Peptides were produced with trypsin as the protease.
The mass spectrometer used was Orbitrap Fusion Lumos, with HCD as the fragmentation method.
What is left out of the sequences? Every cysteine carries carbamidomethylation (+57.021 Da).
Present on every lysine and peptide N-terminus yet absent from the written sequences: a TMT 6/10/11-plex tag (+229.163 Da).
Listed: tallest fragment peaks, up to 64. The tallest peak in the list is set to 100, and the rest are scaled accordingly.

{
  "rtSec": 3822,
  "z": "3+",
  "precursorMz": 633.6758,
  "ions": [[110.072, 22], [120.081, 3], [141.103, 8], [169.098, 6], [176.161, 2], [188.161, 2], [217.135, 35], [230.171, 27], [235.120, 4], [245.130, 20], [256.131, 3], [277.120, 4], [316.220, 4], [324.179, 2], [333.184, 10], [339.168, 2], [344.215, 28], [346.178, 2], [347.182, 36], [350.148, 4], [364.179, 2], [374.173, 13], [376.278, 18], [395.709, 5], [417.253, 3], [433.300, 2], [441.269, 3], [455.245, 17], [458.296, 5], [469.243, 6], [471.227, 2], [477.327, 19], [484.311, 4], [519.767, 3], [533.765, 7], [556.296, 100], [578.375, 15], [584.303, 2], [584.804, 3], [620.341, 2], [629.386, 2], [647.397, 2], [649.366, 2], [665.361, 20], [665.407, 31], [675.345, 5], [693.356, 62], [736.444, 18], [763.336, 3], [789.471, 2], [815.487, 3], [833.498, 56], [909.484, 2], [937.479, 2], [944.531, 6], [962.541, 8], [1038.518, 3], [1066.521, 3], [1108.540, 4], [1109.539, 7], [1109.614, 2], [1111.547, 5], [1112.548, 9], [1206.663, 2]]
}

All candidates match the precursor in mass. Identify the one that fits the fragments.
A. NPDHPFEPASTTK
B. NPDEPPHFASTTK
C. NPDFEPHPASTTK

A fits best. Matched b and y ions per candidate: 20 for A, 8 for B and 12 for C.

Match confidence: 0.99
Peak assignments:
imm. H: 110.072
imm. F: 120.081
int. PA-CO: 141.103
int. PA: 169.098
int. PF-CO: 217.135
whole tag: 230.171
int. HP: 235.120
int. PF: 245.130
int. PAS: 256.131
int. FE: 277.120
a1: 316.220
b1: 344.215
b4 2+: 347.182
int. PDH: 350.148
int. PFE: 374.173
y1: 376.278
b5 2+: 395.709
y6 2+: 417.253
b2: 441.269
b6 2+: 469.243
int. PFEP: 471.227
y2: 477.327
b7 2+: 533.765
b3: 556.296
y3: 578.375
y4-H2O: 647.397
a4: 665.361
y4: 665.407
b4-H2O: 675.345
b4: 693.356
y5: 736.444
y6-H2O: 815.487
y6: 833.498
a6: 909.484
b6: 937.479
y7-H2O: 944.531
y7: 962.541
b7: 1066.521
y8: 1109.614
y9: 1206.663